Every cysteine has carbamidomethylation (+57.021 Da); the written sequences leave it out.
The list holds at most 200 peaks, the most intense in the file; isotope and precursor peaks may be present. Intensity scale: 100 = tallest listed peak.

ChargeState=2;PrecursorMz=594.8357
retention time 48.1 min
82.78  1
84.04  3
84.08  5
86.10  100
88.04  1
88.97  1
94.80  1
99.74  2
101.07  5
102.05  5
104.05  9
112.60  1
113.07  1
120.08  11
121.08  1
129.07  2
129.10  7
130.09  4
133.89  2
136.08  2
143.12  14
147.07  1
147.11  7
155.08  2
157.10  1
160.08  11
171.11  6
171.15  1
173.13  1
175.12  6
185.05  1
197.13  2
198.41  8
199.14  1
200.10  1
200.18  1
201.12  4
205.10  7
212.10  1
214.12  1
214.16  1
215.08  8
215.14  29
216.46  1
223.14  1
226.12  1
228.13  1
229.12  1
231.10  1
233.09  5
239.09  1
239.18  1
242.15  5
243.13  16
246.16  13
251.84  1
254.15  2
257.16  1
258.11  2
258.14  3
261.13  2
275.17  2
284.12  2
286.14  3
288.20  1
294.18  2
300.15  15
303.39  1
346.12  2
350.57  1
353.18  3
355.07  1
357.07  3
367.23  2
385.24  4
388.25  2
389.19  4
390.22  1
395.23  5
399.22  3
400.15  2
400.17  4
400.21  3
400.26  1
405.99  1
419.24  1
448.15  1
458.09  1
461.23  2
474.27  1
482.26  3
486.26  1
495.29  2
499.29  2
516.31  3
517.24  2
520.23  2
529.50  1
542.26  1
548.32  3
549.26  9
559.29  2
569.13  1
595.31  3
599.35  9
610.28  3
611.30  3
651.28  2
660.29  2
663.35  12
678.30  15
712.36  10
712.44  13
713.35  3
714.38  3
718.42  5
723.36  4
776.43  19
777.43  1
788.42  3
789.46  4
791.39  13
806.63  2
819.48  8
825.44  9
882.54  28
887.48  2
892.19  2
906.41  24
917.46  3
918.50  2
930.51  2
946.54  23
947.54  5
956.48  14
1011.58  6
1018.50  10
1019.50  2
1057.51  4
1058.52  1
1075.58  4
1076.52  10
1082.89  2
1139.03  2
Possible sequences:
- IEGIIM(ox)QLQK	0.99
Mods: oxidation on M6; Elemental formula: C52H93N13O16S; Calculated monoisotopic mass: 1187.6584 Da; Backbone bonds with an ion: 9 of 9; Protein's organism: Schistosoma mansoni; Observed mass: 1187.657 Da
Interpreted peaks: 147.11 is y1; 275.17 is y2; 388.25 is y3; 516.31 is y4; 663.35 is y5; 776.43 is y6; 946.54 is y8; 1075.58 is y9; 243.13 is b2; 300.15 is b3; 129.10 is y1-H2O; 130.09 is y1-NH3; 257.16 is y2-H2O; 258.14 is y2-NH3; 499.29 is y4-NH3; 599.35 is y5-CH4SO; 712.44 is y6-CH4SO; 882.54 is y8-CH4SO; 1011.58 is y9-CH4SO; 395.23 is b4-H2O; 215.14 is a2; 389.19 is internal-IM(ox)Q; 517.24 is internal-M(ox)QLQ; 84.04 is imm. E-H2O; 84.08 is imm. K-NH3; 86.10 is imm. L/I; 101.07 is imm. Q; 102.05 is imm. E; 104.05 is imm. M; 777.43 is y6 iso1; 947.54 is y8 iso1
Apparently also in the isolation window: LGLDLETSDAR, 2+, precursor 595.31. Ions: 171.11 is b2; 175.12 is y1; 246.16 is y2; 399.22 is b4; 549.26 is y5; 678.30 is y6; 791.39 is y7; 906.41 is y8; 1019.50 is y9; 1076.52 is y10

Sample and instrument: Taxon: Schistosoma mansoni. The protease used was trypsin. For these measurements the instrument was Q Exactive HF.